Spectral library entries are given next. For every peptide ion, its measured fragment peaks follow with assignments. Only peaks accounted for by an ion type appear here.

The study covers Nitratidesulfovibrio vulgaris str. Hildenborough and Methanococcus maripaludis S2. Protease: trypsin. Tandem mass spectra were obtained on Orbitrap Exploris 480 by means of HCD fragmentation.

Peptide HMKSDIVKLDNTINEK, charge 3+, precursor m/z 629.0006
{1173.653, 894} <y10>
{1074.582, 3545} <y9>
{946.486, 7221} <y8>
{928.474, 574} <y8-H2O>
{874.469, 3302} <y15++>
{869.946, 719} <b15++>
{833.402, 5402} <y7>
{811.415, 5653} <b7>
{808.948, 4741} <y14++>
{805.425, 992} <b14++>
{800.436, 763} <y14-NH3++>
{783.422, 735} <a7>
{748.405, 806} <b13++>
{744.900, 1519} <y13++>
{718.376, 2371} <y6>
{712.345, 2570} <b6>
{691.859, 1548} <b12++>
{684.350, 857} <a6>
{683.349, 721} <b12-NH3++>
{643.871, 834} <y11++>
{623.328, 2053} <prec-NH3+++>
{622.998, 1378} <prec-H2O+++>
{604.332, 853} <y5>
{599.261, 2367} <b5>
{587.328, 668} <y10++>
{584.316, 1446} <b10++>
{537.794, 3010} <y9++>
{529.284, 524} <y9-NH3++>
{526.801, 2666} <b9++>
{517.796, 756} <b9-H2O++>
{503.283, 943} <y4>
{470.258, 2240} <b8++>
{406.212, 653} <b7++>
{397.202, 635} <b3>
{390.199, 2975} <y3>
{373.173, 1000} <y3-NH3>
{356.677, 998} <b6++>
{300.134, 623} <b5++>
{276.156, 1028} <y2>
{269.107, 4791} <b2>
{258.145, 1069} <y2-H2O>
{241.112, 1222} <a2>
{228.172, 621} <internal-VK>
{147.113, 2330} <y1>
{130.087, 1120} <y1-NH3>
{129.102, 10000} <y1-H2O>
{110.071, 6518} <H immonium>
P(correct): 99%

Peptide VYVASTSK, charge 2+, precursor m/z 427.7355
{755.395, 4167} <y7>
{737.381, 195} <y7-H2O>
{592.331, 10000} <y6>
{574.320, 625} <y6-H2O>
{493.263, 4373} <y5>
{475.251, 386} <y5-H2O>
{422.225, 1916} <y4>
{404.213, 230} <y4-H2O>
{378.200, 144} <y7++>
{362.207, 128} <b3>
{335.193, 931} <y3>
{334.177, 136} <internal-YVA>
{317.183, 133} <y3-H2O>
{263.139, 2825} <b2>
{258.145, 276} <internal-VAS>
{240.134, 228} <internal-VAS-H2O>
{235.145, 7344} <a2>
{234.145, 1097} <y2>
{216.135, 326} <y2-H2O>
{171.113, 368} <internal-VA>
{147.113, 615} <y1>
{143.118, 123} <internal-VA-CO>
{136.076, 6386} <Y immonium>
{130.087, 249} <y1-NH3>
{129.102, 1062} <y1-H2O>
P(correct): 99%

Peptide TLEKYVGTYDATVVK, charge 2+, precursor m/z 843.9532
{1441.722, 694} <b13>
{1343.720, 1518} <y12>
{1342.648, 1009} <b12>
{1324.631, 1208} <b12-H2O>
{1215.639, 7231} <y11>
{1197.626, 776} <y11-H2O>
{1052.565, 7356} <y10>
{953.493, 10000} <y9>
{896.473, 1380} <y8>
{834.936, 950} <prec-H2O++>
{736.887, 1756} <y13++>
{734.408, 3443} <b6>
{727.881, 766} <y13-H2O++>
{672.363, 2567} <y12++>
{671.826, 652} <b12++>
{662.828, 913} <b12-H2O++>
{635.338, 4100} <b5>
{632.361, 977} <y6>
{617.332, 1454} <b5-H2O>
{607.348, 1167} <a5>
{517.337, 1658} <y5>
{472.280, 989} <b4>
{446.297, 980} <y4>
{421.211, 1124} <internal-EKY>
{345.251, 983} <y3>
{344.181, 1805} <b3>
{258.146, 1693} <internal-EK>
{246.184, 2825} <y2>
{240.134, 4501} <internal-EK-H2O>
{215.140, 3883} <b2>
{187.145, 3898} <a2>
{147.113, 1377} <y1>
{130.087, 989} <y1-NH3>
{129.102, 5446} <y1-H2O>
P(correct): 99%